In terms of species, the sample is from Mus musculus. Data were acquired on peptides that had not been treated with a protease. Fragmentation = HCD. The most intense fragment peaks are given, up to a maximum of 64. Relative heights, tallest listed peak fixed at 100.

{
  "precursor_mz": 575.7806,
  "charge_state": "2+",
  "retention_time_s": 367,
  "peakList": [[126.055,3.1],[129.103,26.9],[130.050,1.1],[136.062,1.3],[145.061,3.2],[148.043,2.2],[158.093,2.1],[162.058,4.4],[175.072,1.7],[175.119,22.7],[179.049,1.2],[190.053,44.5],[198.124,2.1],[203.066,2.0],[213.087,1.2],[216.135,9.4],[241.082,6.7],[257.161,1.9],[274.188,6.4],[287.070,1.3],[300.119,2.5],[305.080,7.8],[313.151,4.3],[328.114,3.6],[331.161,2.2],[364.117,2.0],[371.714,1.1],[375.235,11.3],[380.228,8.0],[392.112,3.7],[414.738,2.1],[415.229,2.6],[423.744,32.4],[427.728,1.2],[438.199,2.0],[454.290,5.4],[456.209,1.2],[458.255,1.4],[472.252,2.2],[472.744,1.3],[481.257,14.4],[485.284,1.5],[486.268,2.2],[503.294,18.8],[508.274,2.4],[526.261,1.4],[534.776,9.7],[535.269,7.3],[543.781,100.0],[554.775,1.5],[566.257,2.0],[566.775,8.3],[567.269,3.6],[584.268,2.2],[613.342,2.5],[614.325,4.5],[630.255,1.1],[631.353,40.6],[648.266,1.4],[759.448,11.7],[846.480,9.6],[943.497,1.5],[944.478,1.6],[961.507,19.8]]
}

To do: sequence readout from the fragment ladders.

The neutral mass of the precursor (m/z 575.7806, 2+) is 1149.547 Da.

Starting from water plus a proton (19.018), the y series reads from the C-terminus:
y1 175.119: +156.101 = R
y2 274.188: +99.069 = V
y3 375.235: +101.047 = T
y4 503.294: +128.059 = Q
y5 631.353: +128.059 = Q
y6 759.448: +128.095 = K
y7 846.480: +87.032 = S
y8 961.507: +115.027 = D
Delta (MH+ - last y): 189.05 = M(+15.99) with the terminal +42.01

Start at 1.007 (a proton) and follow the b series from the N-terminus:
b1 190.053: +189.046 = M(+15.99) with the terminal +42.01
b2 305.080: +115.027 = D
b3 392.112: +87.032 = S
b5 648.266: +256.154 = a gap that may be K + Q (this step gives no order)

We match the spectrum to (ac)-M(ox)DSKQQTVR, calculated mass 1149.545 Da.

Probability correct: 99%
Interpreted peaks:
158.093  y1-NH3
162.058  a1
175.072  internal DS-CO
175.119  y1
190.053  b1
198.124  internal SK-H2O
203.066  internal DS
216.135  internal SK
241.082  b2-CH4SO
257.161  y2-NH3
274.188  y2
287.070  b2-H2O
305.080  b2
313.151  internal DSK-H2O
328.114  b3-CH4SO
331.161  internal DSK
364.117  a3
371.714  y6-NH3 2+
375.235  y3
380.228  y6 2+
392.112  b3
414.738  y7-H2O 2+
415.229  y7-NH3 2+
423.744  y7 2+
456.209  b4-CH4SO
472.252  y8-H2O 2+
472.744  y8-NH3 2+
481.257  y8 2+
485.284  y4-H2O
486.268  y4-NH3
503.294  y4
543.781  prec-CH4SO 2+
566.775  prec-H2O 2+
567.269  prec-NH3 2+
584.268  b5-CH4SO
613.342  y5-H2O
614.325  y5-NH3
630.255  b5-H2O
631.353  y5
648.266  b5
759.448  y6
846.480  y7
943.497  y8-H2O
944.478  y8-NH3
961.507  y8